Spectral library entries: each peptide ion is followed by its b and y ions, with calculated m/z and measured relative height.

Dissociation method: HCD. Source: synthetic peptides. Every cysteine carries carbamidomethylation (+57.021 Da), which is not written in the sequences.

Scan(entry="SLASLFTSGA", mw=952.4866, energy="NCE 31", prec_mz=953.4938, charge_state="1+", moz=np.array([201.1234,272.1605,359.1925,482.2245,234.1084,472.2766,335.1561]), I=np.array([100,81,75,37,35,35,30]), ann=["b2","b3","b4","y5","y3","b5","y4"])

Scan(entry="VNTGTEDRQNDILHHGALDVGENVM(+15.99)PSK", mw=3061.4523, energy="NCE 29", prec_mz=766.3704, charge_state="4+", moz=np.array([331.1976,214.1186,877.4084,691.3444,950.4543,1043.9987,735.3563,478.2330,988.4686,147.1128,976.4768,1332.6464,916.7717,820.3869,577.3014,315.1663,911.4279,1093.5328,234.1448,748.3648,696.3349,729.3577]), I=np.array([100,65,50,42,38,30,23,21,21,20,16,13,12,12,12,12,11,10,10,9,8,5]), ann=["y3","b2","y8","y6","y26+++","b19++","y14++","y4","y27+++","y1","y9","y13","y25+++","y7","y5","b3","b25+++","b20++","y2","b21+++","b19+++","b20+++"])

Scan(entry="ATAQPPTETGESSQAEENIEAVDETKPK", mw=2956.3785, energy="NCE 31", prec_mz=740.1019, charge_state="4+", moz=np.array([1016.5259,173.0921,887.4833,717.3777,244.1656,816.4462,372.1878,1129.6100,786.8912,602.3508,1243.6528,751.3727,1372.6954,894.4365,937.9525,850.9205,147.1128,473.3082,622.3301,508.7666,862.7400,372.2605,244.1292]), I=np.array([100,63,60,58,49,36,31,27,25,19,18,18,17,14,14,13,12,10,9,8,7,6,6]), ann=["y9","b2","y8","y6","y2","y7","b4","y10","y14++","y5","y11","y13++","y12","y16++","y17++","y15++","y1","y4","y11++","y9++","y24+++","y3","b3"])

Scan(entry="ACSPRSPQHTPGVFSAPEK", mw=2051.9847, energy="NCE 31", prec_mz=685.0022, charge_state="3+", moz=np.array([931.4883,561.7591,884.4043,511.2353,147.1128,373.2082,678.3457,466.2478,834.4356,840.8992,1122.5109,911.4658,232.0750,1021.4632,531.2773,319.1071,444.2453,761.8646,889.4256]), I=np.array([100,63,47,47,33,31,21,20,15,15,14,14,13,12,12,10,9,7,7]), ann=["y9","b10++","b8","b9++","y1","y3","y6","y9++","y8","b16++","b10","y17++","b2","b9","y5","b3","y4","b14++","b17++"])

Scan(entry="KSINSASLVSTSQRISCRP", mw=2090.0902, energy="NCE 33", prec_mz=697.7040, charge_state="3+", moz=np.array([982.0049,881.9468,938.4889,824.9254,745.8908,781.4094,596.2986,216.1343,645.8328,116.0706,329.2183,688.3624,632.3185,702.3748,519.2344,552.7826]), I=np.array([100,86,54,46,27,26,10,10,9,7,7,6,5,5,5,4]), ann=["y18++","y16++","y17++","y15++","y13++","y14++","y10++","b2","y11++","y1","b3","b7","y5","y12++","y4","y9++"])

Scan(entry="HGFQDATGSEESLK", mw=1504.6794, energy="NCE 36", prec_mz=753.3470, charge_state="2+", moz=np.array([195.0876,147.1128,347.2289,585.2416,921.4524,342.1561,749.3676,656.2787,260.1969,1030.4225,850.4153,1368.6278,1036.4794,470.2146,476.2715,757.3264,1246.4971,1159.4651,1311.6063,901.3799,814.3478,692.3461,605.3141,1164.5378,379.1668,1359.5812]), I=np.array([100,43,32,28,25,24,21,21,20,19,19,18,17,17,16,14,13,12,12,12,11,8,7,7,4,1]), ann=["b2","y1","y3","b5","y9","b3","y7","b6","y2","b10","y8","y13","y10","b4","y4","b7","b12","b11","y12","b9","b8","y6","y5","y11","b7++","b13"])

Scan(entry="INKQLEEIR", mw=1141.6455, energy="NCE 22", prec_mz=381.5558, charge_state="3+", moz=np.array([515.2880,458.2665,417.2456,546.2882,787.4308,288.2030,659.3723,484.2878,175.1190,228.1343,356.2292,363.7109,330.1898,597.3719,299.1896,242.6475,855.4570,394.2191,273.6477,428.2322,726.4145,915.5258,209.1264,484.7742]), I=np.array([100,21,14,13,12,10,9,4,3,3,1,1,1,1,1,1,1,1,1,1,1,1,1,1]), ann=["y8++","y7++","y3","y4","y6","y2","y5","b4","y1","b2","b3","b6++","y5++","b5","b5++","b4++","b7","y6++","y4++","b7++","b6","y7","y3++","b8++"])

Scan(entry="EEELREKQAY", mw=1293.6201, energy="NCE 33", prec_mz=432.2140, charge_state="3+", moz=np.array([182.0812,518.7747,454.2534,253.1183,397.7114,583.2960,259.0925,557.2804,521.7618,509.2718,794.4155,914.4578]), I=np.array([100,32,29,26,19,8,6,5,4,3,3,2]), ann=["y1","y8++","y7++","y2","y6++","y9++","b2","b9++","b8++","y4","y6","b7"])

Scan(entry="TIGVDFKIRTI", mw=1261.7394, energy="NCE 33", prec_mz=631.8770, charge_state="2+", moz=np.array([1048.6150,892.5251,524.8111,777.4981,215.1390,272.1605,502.3347,389.2507,389.2527,630.4297,132.1019,991.5935,233.1496,581.3531,446.7662,486.2558,874.5033,496.3004]), I=np.array([100,51,41,31,29,23,19,17,17,16,11,9,8,7,6,4,4,4]), ann=["y9","y7","y9++","y6","b2","b3","y4","y3","y6++","y5","y1","y8","y2","y10++","y7++","b5","b8","y8++"])

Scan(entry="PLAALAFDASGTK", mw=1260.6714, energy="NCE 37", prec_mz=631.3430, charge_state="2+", moz=np.array([211.1441,282.1812,796.3835,463.2511,353.2183,1051.5419,392.2140,725.3464,909.4677,578.2780,980.5048,305.1819,147.1128,248.1605,1164.6259,466.3024,537.3395]), I=np.array([100,87,48,47,46,40,39,32,27,27,22,21,14,10,10,6,4]), ann=["b2","b3","y8","y5","b4","y11","y4","y7","y9","y6","y10","y3","y1","y2","y12","b5","b6"])

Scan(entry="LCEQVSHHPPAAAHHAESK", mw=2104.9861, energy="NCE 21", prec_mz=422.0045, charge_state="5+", moz=np.array([372.5246,492.9079,558.2833,286.1454,463.8972,496.2244,531.2231,234.1448,274.1220,525.9307,509.7569,461.2305,699.8328,434.2245,512.5773,571.2834,418.2109,624.9568]), I=np.array([100,80,46,35,32,29,28,24,24,23,17,15,15,12,12,10,9,7]), ann=["y11+++","y14+++","y11++","y5++","y13+++","b8++","b4","y2","b2","y15+++","y10++","y9++","b13++","y4","b14+++","y5","y12+++","b17+++"])

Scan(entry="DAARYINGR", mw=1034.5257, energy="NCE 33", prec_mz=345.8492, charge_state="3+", moz=np.array([175.1190,346.1833,425.2381,232.1404,622.3307,414.2096,459.2674,460.7567,187.0713,389.7196,230.1373]), I=np.array([100,41,40,38,17,17,10,9,6,4,3]), ann=["y1","y3","y7++","y2","y5","b4","y4","y8++","b2","y6++","y4++"])